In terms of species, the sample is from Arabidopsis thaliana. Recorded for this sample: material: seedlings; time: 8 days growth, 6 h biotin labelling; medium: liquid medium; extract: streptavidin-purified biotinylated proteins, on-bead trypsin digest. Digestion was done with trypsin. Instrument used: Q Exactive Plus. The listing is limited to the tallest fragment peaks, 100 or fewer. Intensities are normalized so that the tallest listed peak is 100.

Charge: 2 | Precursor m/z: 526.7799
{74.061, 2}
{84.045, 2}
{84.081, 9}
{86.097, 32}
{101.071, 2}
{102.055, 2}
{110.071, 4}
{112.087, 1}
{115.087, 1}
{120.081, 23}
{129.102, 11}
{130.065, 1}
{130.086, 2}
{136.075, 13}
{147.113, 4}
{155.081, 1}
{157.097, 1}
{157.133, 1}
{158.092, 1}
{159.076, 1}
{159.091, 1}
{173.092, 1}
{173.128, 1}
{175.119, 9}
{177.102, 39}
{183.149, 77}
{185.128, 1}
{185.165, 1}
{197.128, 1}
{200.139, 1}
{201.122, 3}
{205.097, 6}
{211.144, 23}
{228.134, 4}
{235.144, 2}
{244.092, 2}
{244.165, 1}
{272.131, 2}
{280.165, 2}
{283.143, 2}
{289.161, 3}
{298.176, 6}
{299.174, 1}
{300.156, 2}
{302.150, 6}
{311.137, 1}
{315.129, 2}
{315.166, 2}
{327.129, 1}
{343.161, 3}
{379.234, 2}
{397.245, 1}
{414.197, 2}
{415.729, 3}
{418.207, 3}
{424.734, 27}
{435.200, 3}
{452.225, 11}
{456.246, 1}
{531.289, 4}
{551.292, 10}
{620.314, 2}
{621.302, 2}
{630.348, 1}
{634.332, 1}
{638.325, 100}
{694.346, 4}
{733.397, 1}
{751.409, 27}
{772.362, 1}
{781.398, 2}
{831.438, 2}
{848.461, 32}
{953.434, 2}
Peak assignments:
y1: 175.119
y2: 289.161
y3: 452.225
y4: 551.292
y5: 638.325
y6: 751.409
y7: 848.461
y7++: 424.734
b2: 205.097
b3: 302.150
y1-NH3: 158.092
y3-NH3: 435.200
y5-H2O: 620.314
y5-NH3: 621.302
y6-H2O: 733.397
y7-NH3: 831.438
y7-H2O++: 415.729
a2: 177.102
IS-CO internal: 173.128
PI-CO internal: 183.149
IS internal: 201.122
PI internal: 211.144
PIS-H2O internal: 280.165
PIS internal: 298.176
PISV internal: 397.245
imm(L/I): 86.097
imm(R-NH3): 112.087
imm(F): 120.081
imm(Y): 136.075
First choice: GFPISVYNR
Match confidence: firm, 99%
Formula: C49H73N13O13 | Monoisotopic mass: 1051.5451 Da | Error: +0.2 ppm | Cleavages seen: 7 of 8 | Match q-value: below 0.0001 | Neutral mass: 1051.545 Da | Order not fixed by the main ion series: G1-F2